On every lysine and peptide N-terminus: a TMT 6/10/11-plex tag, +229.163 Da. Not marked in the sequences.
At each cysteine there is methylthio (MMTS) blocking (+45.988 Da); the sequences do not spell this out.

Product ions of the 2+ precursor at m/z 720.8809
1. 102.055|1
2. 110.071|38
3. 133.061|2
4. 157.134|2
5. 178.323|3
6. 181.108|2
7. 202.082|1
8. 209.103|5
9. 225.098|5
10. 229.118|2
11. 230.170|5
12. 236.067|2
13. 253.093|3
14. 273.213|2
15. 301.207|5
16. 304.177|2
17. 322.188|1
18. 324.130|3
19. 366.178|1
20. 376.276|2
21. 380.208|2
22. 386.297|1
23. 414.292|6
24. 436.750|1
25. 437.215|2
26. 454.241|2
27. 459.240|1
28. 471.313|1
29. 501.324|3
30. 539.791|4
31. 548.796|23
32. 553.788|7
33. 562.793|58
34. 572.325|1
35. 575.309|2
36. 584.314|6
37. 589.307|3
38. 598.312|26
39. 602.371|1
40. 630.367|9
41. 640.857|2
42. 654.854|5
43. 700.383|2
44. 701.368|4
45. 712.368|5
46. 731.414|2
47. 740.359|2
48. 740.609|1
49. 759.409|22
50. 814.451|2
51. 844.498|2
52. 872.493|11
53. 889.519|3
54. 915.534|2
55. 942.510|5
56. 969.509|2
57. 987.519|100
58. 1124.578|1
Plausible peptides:
1. AISEELDHALN - almost certain, 99%
Modifications: only the fixed ones; Share of listed intensity explained: 82%; Backbone bonds with an ion: 10 of 10; Taxon: Mus musculus; Neutral mass: 1439.747 Da; Cleavage: one end was not made by the enzyme; Residues whose order the peaks leave open: none
Fragment assignments: 102.055 = imm E | 110.071 = imm H | 133.061 = y1 | 181.108 = int. HA-28 | 209.103 = int. HA | 225.098 = int. DH-28 | 229.118 = y2-17 | 230.170 = whole tag | 253.093 = int. DH | 273.213 = a1 | 301.207 = b1 | 322.188 = int. HAL | 324.130 = int. DHA | 366.178 = int. LDH | 386.297 = a2 | 414.292 = b2 | 437.215 = y4-17 | 454.241 = y4 | 501.324 = b3 | 553.788 = b8-18^2+ | 562.793 = b8^2+ | 589.307 = b9-18^2+ | 598.312 = b9^2+ | 602.371 = a4 | 630.367 = b4 | 654.854 = b10^2+ | 712.368 = precursor-17^2+ | 731.414 = a5 | 759.409 = b5 | 844.498 = a6 | 872.493 = b6 | 969.509 = b7-18 | 987.519 = b7 | 1124.578 = b8

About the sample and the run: Sample organism: Mus musculus. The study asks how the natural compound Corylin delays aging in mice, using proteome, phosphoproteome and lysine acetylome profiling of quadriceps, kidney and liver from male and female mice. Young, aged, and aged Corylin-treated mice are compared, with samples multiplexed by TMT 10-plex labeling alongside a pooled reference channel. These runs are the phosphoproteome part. The sample: strain: C57BL/6J; material: quadriceps muscle; extract: TiO2 phosphopeptide enrichment (acetyl-lysine flow-through); sex: male; mixed groups: young, aged, aged + Corylin, pooled reference. For digestion, trypsin was used. Data acquired on Orbitrap Fusion Lumos.